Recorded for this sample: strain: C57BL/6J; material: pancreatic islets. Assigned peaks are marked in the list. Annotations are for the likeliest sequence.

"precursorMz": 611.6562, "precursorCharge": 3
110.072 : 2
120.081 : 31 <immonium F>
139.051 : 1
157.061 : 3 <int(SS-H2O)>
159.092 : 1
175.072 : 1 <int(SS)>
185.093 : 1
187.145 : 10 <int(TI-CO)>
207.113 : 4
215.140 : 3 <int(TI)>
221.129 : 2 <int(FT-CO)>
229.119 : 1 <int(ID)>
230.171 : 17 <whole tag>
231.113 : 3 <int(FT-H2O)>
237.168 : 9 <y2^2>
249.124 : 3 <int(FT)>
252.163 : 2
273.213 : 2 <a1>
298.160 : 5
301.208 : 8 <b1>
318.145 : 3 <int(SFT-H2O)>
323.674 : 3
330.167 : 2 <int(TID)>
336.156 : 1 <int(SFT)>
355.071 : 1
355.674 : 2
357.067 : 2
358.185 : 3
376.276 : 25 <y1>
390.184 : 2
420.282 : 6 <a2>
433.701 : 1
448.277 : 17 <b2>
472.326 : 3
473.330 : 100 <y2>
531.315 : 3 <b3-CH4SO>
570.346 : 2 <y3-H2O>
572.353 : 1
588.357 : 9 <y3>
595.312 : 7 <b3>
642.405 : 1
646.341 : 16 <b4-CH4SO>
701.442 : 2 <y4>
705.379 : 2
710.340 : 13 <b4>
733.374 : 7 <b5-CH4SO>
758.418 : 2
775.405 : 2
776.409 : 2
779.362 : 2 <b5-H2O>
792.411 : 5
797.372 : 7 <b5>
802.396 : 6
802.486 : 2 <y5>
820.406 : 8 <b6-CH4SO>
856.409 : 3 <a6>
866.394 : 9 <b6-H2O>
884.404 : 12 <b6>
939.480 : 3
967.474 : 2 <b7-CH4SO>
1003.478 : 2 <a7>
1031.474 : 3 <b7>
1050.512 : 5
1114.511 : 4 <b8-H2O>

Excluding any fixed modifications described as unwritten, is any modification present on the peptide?
Yes. Modification entry: a TMT 6/10/11-plex tag on the N-terminus, oxidation on M3, deamidation on N4 and a TMT 6/10/11-plex tag on K12.

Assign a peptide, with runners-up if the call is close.
1) [TMT6plex]-AFM[Oxidation]N[Deamidated]SSFTIDPK[TMT6plex] | 99%

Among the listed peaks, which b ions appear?
b1, b2, b3, b4, b5, b6 and b7.

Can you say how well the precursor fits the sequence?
+2.0 ppm, based on a calculated m/z of 611.6550.

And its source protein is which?
Junctional adhesion molecule A (F11r, O88792), residues 182 to 193.

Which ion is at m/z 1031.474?
The ion observed at m/z 1031.474 is b7. It represents the first 7 residues (AFMNSSF), charge 1+.